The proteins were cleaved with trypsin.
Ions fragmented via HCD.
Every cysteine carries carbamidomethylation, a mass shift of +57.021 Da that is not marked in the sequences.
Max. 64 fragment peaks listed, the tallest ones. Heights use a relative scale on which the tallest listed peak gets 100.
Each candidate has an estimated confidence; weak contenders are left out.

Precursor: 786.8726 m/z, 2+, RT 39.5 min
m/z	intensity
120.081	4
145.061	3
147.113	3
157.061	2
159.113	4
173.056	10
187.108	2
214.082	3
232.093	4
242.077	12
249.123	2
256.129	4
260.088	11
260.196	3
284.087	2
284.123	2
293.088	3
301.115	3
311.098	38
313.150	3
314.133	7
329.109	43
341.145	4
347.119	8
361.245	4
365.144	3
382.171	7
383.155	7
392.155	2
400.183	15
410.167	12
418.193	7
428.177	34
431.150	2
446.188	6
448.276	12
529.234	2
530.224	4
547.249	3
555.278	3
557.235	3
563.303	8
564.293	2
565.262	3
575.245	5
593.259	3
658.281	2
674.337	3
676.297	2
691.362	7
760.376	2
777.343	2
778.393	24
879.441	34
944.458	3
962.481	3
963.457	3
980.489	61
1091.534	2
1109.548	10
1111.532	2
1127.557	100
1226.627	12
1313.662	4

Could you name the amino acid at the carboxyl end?
Lysine, written K.

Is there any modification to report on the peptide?
Yes (deamidation on N1).

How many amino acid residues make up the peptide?
The peptide is 15 residues long.

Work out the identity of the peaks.
120.081: immonium F | 145.061: a2 | 147.113: y1 | 159.113: internal-SV-CO | 173.056: b2 | 187.108: internal-SV | 232.093: a3 | 242.077: b3-H2O | 249.123: internal-FT | 260.088: b3 | 260.196: y2 | 329.109: b4-H2O | 347.119: b4 | 361.245: y3 | 418.193: a5 | 428.177: b5-H2O | 446.188: b5 | 448.276: y4 | 555.278: y10-H2O^2 | 563.303: y5 | 565.262: a6 | 575.245: b6-H2O | 593.259: b6 | 674.337: y6-NH3 | 676.297: b7-H2O | 691.362: y6 | 777.343: b8-H2O | 778.393: y7 | 879.441: y8 | 962.481: y9-H2O | 963.457: y9-NH3 | 980.489: y9 | 1109.548: y10-H2O | 1127.557: y10 | 1226.627: y11 | 1313.662: y12

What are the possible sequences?
N[+0.9840]GSSVFTTSQDSTLK
Probability: 99%
Lower-ranked matches: none

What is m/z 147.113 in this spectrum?
That peak, m/z 147.113, is y1: the last residue (K), charge 1+.

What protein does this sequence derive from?
Protein FAN (NSMAF, Q92636), residues 641 to 655.

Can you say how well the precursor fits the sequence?
m/z calculated: 786.8730. Resulting error: -0.5 ppm.

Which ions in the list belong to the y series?
y1, y2, y3, y4, y5, y6, y7, y8, y9, y10, y11 and y12.